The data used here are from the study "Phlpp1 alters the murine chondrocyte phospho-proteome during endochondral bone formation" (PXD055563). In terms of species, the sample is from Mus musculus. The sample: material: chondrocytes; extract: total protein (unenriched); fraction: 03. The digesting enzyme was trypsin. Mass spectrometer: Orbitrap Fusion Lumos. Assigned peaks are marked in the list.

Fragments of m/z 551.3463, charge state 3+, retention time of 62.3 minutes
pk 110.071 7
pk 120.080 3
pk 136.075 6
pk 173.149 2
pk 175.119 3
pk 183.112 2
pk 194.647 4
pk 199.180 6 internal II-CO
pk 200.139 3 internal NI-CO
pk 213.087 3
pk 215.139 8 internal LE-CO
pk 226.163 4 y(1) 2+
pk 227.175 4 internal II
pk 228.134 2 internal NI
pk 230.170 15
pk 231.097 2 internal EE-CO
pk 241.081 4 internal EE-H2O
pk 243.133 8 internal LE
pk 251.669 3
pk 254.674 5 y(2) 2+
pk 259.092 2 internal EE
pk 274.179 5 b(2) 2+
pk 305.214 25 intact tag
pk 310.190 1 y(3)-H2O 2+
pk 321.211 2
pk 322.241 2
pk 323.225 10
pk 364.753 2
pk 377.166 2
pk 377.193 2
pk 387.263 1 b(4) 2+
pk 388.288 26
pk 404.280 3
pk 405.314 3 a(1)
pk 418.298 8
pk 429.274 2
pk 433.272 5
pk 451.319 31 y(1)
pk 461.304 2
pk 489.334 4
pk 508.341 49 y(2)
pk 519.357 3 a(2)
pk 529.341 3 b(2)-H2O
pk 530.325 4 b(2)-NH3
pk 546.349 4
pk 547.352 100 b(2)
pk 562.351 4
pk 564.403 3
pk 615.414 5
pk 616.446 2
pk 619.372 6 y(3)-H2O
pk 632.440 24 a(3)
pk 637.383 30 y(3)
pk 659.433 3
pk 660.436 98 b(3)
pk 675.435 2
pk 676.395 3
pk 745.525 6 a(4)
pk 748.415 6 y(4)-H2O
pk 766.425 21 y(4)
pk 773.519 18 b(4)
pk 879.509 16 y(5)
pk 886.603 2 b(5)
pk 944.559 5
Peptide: K[TMTpro]NIILEEGK[TMTpro] (0.95)
Modifications: a TMTpro tag on K1 and a TMTpro tag on K9
Elemental formula: C62[13C]14H132N14[15N]4O21
Mass error: +0.3 ppm
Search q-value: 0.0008
From protein: Cofilin-1 (Cfl1, P18760)
Species: Mus musculus
Neutral mass: 1651.017 Da